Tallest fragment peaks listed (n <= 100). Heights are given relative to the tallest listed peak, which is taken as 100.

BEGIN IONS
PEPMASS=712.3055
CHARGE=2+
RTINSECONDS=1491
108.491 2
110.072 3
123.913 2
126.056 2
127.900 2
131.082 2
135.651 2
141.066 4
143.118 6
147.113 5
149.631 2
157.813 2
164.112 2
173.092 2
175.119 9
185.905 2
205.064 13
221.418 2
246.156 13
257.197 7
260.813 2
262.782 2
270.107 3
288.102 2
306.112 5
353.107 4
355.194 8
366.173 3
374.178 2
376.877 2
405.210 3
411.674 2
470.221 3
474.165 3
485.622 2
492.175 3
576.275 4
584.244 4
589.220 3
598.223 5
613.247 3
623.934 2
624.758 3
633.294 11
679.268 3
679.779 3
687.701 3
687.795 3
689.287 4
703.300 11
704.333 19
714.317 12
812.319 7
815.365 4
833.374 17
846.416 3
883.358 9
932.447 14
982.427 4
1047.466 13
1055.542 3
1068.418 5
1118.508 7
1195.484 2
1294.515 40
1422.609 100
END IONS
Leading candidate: M(+15.99)GTADVEAGSQDAR
Confidence in the match: probable, 90%
Mods: oxidation on M1
Chemical formula: C54H90N18O25S
Intensity explained: 33%
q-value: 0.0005
Precursor neutral mass: 1422.596 Da
Residues the ladder does not order: M1-G2, S10-D12
Fragment ions:
- 141.07: b2-CH4SO
- 175.12: y1
- 205.06: b2
- 246.16: y2
- 288.10: b3-H2O
- 306.11: b3
- 474.17: b5-H2O
- 492.18: b5
- 576.28: y5
- 633.29: y6
- 703.30: prec-H2O(2+)
- 704.33: y7
- 815.37: y8-H2O
- 833.37: y8
- 932.45: y9
- 1047.47: y10
- 1118.51: y11

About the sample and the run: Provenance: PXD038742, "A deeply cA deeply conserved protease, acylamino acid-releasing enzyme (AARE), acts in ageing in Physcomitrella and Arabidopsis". The study examines the role of acylamino acid-releasing enzymes (AARE), proteases acting on oxidized proteins, in plant ageing in the moss Physcomitrella and in Arabidopsis. Proteomics here covers immunoprecipitations of Citrine-tagged PpAARE isoforms from Physcomitrella protonema to identify the tagged protein and its interaction partners, including other AARE isoforms. Sample details: organism: Physcomitrella patens. For digestion, trypsin was used. The mass spectrometer used for acquisition was Q Exactive.